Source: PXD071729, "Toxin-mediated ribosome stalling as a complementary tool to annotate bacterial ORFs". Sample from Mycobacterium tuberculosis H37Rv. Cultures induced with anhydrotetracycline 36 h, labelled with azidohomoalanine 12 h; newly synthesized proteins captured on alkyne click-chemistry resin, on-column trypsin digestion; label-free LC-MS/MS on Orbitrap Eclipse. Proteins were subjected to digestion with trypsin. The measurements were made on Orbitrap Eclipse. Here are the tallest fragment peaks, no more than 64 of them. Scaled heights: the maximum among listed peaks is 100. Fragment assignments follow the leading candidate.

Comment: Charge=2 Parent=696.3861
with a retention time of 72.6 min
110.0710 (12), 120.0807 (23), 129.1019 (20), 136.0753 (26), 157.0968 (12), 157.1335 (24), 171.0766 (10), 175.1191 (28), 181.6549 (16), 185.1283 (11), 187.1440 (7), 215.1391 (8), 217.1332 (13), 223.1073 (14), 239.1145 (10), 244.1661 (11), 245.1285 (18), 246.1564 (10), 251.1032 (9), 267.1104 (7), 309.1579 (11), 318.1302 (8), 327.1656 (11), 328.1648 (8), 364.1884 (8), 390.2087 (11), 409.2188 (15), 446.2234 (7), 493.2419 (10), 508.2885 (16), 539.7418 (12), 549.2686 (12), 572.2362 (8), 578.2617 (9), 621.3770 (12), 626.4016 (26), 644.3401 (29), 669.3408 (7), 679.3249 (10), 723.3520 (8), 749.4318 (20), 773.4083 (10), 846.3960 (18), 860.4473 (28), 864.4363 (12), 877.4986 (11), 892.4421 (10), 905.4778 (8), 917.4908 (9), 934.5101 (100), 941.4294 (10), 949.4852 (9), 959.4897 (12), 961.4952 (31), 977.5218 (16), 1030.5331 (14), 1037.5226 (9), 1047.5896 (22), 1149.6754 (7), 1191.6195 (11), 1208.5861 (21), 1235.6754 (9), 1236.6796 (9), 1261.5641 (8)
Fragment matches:
y8: 934.5101
y1: 175.1191
imm(Y): 136.0753
y9: 1047.5896
y6: 749.4318
a2: 129.1019
y4: 508.2885
y3: 409.2188
b2: 157.0968
y5: 621.3770
b4-H2O: 327.1656
y2: 246.1564
y11 13C: 1236.6796
y8-NH3: 917.4908
y11: 1235.6754
Candidate sequences:
* GVSTLGQQIVYAR (firm)
Modifications: none
Chemical formula: C61H102N18O19
Calculated monoisotopic mass: 1390.7569 Da
Error: +0.6 ppm
Bond coverage: 9 of 12
Protein match: Acyl-CoA dehydrogenase IpdE1 (ipdE1, I6Y3V5)
Taxon: Mycobacterium tuberculosis
Precursor neutral mass: 1390.758 Da
Residues the ladder does not order: G1-V2, S3-T4, G6-Q7
Probable second peptide in the scan: TTDVLSDTDVSLK (2+, m/z 697.36): b3 318.1302, y8 864.4363, y9 977.5218, y11 1191.6195